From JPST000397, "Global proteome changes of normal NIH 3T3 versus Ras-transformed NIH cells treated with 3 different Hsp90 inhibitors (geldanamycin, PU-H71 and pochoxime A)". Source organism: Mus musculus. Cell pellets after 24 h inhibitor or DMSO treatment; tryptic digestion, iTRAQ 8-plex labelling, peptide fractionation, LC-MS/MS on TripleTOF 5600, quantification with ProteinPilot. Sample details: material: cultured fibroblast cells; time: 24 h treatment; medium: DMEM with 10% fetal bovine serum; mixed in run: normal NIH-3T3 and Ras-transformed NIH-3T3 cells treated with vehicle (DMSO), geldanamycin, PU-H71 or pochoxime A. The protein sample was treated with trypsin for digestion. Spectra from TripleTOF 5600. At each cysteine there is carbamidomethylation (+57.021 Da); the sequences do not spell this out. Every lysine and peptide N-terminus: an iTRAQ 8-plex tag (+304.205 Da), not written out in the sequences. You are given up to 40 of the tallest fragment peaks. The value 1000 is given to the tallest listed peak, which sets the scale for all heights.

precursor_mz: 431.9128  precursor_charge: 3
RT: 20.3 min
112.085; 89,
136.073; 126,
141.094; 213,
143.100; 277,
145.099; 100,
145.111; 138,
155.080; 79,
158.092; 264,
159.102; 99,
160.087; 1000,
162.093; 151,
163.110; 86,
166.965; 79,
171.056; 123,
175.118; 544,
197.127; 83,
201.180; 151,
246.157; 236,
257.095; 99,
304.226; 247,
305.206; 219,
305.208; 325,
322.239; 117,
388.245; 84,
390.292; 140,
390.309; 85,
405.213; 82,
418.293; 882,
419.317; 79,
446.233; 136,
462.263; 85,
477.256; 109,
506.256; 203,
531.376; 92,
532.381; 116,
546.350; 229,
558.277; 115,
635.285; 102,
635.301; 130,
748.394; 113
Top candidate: LQLETTER
Est. probability: 0.99
Mods: only the fixed ones; Formula: C48[13C]7H96N15[15N]O19; Mass error: -6.0 ppm; Share of listed intensity explained: 33%; Neutral mass: 1292.717 Da
Ion assignments: 158.092 is y1-NH3, 175.118 is y1, 390.309 is a1, 405.213 is y3, 418.293 is b1, 506.256 is y4, 546.350 is b2, 635.301 is y5, 748.394 is y6